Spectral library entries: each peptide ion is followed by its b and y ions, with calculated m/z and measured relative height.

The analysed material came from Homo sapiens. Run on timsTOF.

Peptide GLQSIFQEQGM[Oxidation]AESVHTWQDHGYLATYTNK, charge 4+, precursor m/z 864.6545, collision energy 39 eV
'525.267' '679' [y4+] | '584.293' '721' [y10++] | '626.314' '876' [y5+] | '774.414' '463' [b7+] | '1184.537' '999' [y20++] | '1213.047' '690' [y21++] | '1341.598' '587' [y23++]

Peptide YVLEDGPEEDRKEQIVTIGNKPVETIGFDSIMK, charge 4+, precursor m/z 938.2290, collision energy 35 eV
'263.139' '595' [b2+] | '478.269' '850' [y4+] | '593.296' '454' [y5+] | '620.293' '380' [b5+] | '668.844' '999' [y12++] | '677.314' '371' [b6+] | '716.341' '850' [b12++] | '740.365' '438' [y6+] | '797.386' '182' [y7+] | '844.892' '578' [b14++]
'925.490' '471' [y17++] | '950.968' '462' [b16++] | '975.024' '710' [y18++] | '1032.452' '545' [b9+] | '1058.034' '471' [b18++] | '1140.561' '421' [y10+] | '1160.117' '570' [y21++] | '1207.614' '553' [b21++] | '1239.629' '446' [y11+]

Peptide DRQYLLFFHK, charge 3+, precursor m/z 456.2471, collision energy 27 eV
'284.172' '861' [y2+] | '400.194' '937' [b3+] | '563.257' '762' [b4+] | '578.309' '524' [y4+] | '676.341' '974' [b5+] | '691.393' '624' [y5+] | '789.425' '999' [b6+]

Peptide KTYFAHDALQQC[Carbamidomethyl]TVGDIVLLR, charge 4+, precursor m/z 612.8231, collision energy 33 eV
'288.203' '458' [y2+] | '307.223' '525' [y5++] | '401.287' '557' [y3+] | '432.206' '806' [b7++] | '467.725' '437' [b8++] | '500.355' '531' [y4+] | '524.267' '635' [b9++] | '573.321' '406' [y10++] | '588.296' '572' [b10++] | '611.319' '172' [b5+]
'613.440' '307' [y5+] | '652.325' '494' [b11++] | '728.466' '224' [y6+] | '732.340' '713' [b12++] | '748.378' '172' [b6+] | '782.864' '68' [b13++] | '785.488' '999' [y7+] | '793.440' '260' [y14++] | '863.405' '57' [b7+] | '884.556' '343' [y8+]
'934.442' '52' [b8+] | '985.604' '151' [y9+] | '1047.526' '333' [b9+] | '1175.584' '245' [b10+] | '1303.643' '135' [b11+]

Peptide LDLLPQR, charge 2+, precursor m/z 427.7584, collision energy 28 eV
'342.202' '198' [b3+] | '400.230' '597' [y3+] | '513.314' '239' [y4+] | '626.398' '999' [y5+] | '741.425' '264' [y6+]

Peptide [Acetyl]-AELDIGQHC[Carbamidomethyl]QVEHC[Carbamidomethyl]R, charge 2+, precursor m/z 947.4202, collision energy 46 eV
'335.150' '411' [y2+] | '471.209' '660' [b4+] | '472.209' '540' [y3+] | '584.293' '193' [b5+] | '700.320' '701' [y5+] | '828.378' '467' [y6+] | '906.432' '612' [b8+] | '988.409' '532' [y7+] | '1125.468' '169' [y8+] | '1310.548' '999' [y10+]

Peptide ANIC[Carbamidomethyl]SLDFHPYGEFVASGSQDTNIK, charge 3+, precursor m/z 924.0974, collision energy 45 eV
'431.717' '568' [y8++] | '459.202' '620' [b4+] | '510.751' '961' [y10++] | '698.341' '371' [y13++] | '726.852' '999' [y14++] | '752.830' '810' [b13++] | '805.405' '636' [y7+] | '856.910' '522' [y16++] | '862.427' '371' [y8+] | '875.898' '469' [b15++]
'925.439' '605' [y17++] | '949.458' '356' [y9+] | '1020.496' '91' [y10+] | '1056.487' '825' [y19++] | '1119.564' '242' [y11+] | '1156.545' '636' [y21++] | '1236.560' '689' [y22++]

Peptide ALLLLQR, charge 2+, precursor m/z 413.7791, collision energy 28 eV
'298.213' '256' [b3+] | '303.178' '629' [y2+] | '416.262' '812' [y3+] | '529.346' '788' [y4+] | '642.430' '999' [y5+] | '755.514' '142' [y6+]